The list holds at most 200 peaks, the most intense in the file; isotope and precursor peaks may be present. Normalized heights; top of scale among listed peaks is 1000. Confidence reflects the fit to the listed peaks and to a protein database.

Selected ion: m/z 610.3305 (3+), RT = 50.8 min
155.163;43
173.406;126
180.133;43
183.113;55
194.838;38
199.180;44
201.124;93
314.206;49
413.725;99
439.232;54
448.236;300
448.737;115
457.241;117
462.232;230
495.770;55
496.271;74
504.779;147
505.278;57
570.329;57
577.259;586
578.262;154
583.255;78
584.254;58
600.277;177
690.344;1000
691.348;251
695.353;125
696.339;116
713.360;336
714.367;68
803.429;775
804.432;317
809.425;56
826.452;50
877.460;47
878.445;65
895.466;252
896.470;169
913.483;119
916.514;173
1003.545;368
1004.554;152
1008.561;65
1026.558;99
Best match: QQSAGGALLSLILDSAER, 90%
Mods: none | Precursor error: +0.3 ppm | Matched intensity: 79% | Backbone bonds with an ion: 8 of 17 | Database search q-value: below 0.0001 | From protein: Cystathionine gamma-synthase (metB, A0A0D8FVL0) | Order not shown by the fragments: Q1-A7, S15-R18
Interpreted peaks: 183.11 (internal LS-H2O), 201.12 (internal LS), 314.21 (internal LLS), 462.23 (y4), 577.26 (y5), 578.26 (y5 isotope), 583.26 (b7-NH3), 584.25 (b7-NH3 isotope), 600.28 (b7), 690.34 (y6), 691.35 (y6 isotope), 695.35 (b8-H2O), 696.34 (b8-NH3), 713.36 (b8), 714.37 (b8 isotope), 803.43 (y7), 804.43 (y7 isotope), 809.43 (b9-NH3), 826.45 (b9), 895.47 (b10-H2O), 896.47 (b10-H2O isotope), 913.48 (b10), 916.51 (y8), 1003.55 (y9), 1004.55 (y9 isotope), 1026.56 (b11)

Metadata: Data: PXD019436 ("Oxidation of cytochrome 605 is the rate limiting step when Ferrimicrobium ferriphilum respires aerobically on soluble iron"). The sample is from Ferrimicrobium acidiphilum DSM 19497. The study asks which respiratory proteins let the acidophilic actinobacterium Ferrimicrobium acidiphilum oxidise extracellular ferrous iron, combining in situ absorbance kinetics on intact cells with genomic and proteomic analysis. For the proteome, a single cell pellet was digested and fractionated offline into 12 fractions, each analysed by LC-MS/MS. The sample: strain: DSM 19497; material: cells. The peptides result from digestion with trypsin. Acquired on Orbitrap Fusion with HCD.